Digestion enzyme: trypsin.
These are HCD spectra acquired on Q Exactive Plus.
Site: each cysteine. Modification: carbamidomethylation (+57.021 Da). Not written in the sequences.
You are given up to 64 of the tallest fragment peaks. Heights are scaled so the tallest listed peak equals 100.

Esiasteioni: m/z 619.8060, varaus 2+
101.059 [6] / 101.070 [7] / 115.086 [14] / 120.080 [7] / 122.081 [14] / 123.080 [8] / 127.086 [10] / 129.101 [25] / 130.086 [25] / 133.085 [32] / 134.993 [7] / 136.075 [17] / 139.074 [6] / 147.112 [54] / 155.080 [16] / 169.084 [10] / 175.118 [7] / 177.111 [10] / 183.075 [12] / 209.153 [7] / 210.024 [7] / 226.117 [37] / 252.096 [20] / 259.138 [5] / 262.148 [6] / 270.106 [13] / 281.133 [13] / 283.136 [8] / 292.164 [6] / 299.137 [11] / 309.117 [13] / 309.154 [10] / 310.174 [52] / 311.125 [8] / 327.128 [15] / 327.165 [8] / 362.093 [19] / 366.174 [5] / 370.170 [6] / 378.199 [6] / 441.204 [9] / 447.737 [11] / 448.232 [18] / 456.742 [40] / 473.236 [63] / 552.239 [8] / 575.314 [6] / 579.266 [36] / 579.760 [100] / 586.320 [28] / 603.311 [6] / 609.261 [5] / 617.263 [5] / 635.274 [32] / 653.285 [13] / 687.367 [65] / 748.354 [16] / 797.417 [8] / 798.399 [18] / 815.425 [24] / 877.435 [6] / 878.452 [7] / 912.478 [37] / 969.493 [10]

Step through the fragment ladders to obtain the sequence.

The precursor has m/z 619.8060 and charge 2+, which gives a neutral mass of 1237.597 Da.

With water plus a proton (19.018) as the starting point, the y ladder from the C-terminus reads:
y1 147.112: +128.094 = K
y2 310.174: +163.062 = Y
y3 473.236: +163.062 = Y
y4 586.320: +113.084 = L/I
y5 687.367: +101.047 = T
y6 815.425: +128.058 = Q
y7 912.478: +97.053 = P
y8 969.493: +57.015 = G
Final y -> MH+: 269.11 = a gap of unknown composition

b ladder, read from the N-terminal end, beginning with a proton (1.007):
b(n) 183.075: +182.068 = a gap of unknown composition
b(n) 270.106: +87.031 = S
b(n) 327.128: +57.022 = G
b(n) 552.239: +225.111 = a mass that would fit P + Q
b(n) 653.285: +101.046 = T

Combined: <182.068>SGPQTLYYK. These steps give only the mass of each gap. L stands for leucine or isoleucine, which have the same mass.

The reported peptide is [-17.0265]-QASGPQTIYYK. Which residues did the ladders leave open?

182.068: [-17.0265]-QA, 182.069 by calculation
Calculated mass 1237.598 Da; observed 1237.597 Da.

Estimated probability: 0.99
Ions assigned: y(1) (147.112), y(2) (310.174), y(3) (473.236), y(4) (586.320), y(5) (687.367), y(6) (815.425), y(7) (912.478), y(7)²⁺ (456.742), y(8) (969.493), b(2) (183.075), b(3) (270.106), b(4) (327.128), b(6) (552.239), b(7) (653.285), y(1)-H2O (129.101), y(1)-NH3 (130.086), y(2)-H2O (292.164), y(6)-H2O (797.417), y(6)-NH3 (798.399), y(7)-H2O²⁺ (447.737), y(7)-NH3²⁺ (448.232), b(3)-H2O (252.096), b(4)-H2O (309.117), b(7)-H2O (635.274), b(8)-H2O (748.354), a(2) (155.080), internal PQ (226.117), internal GPQ (283.136), internal PQT-H2O (309.154), internal PQT (327.165), internal SGPQ (370.170), internal TIY (378.199), internal PQTIY (603.311), imm. Q (101.070), imm. Y (136.075)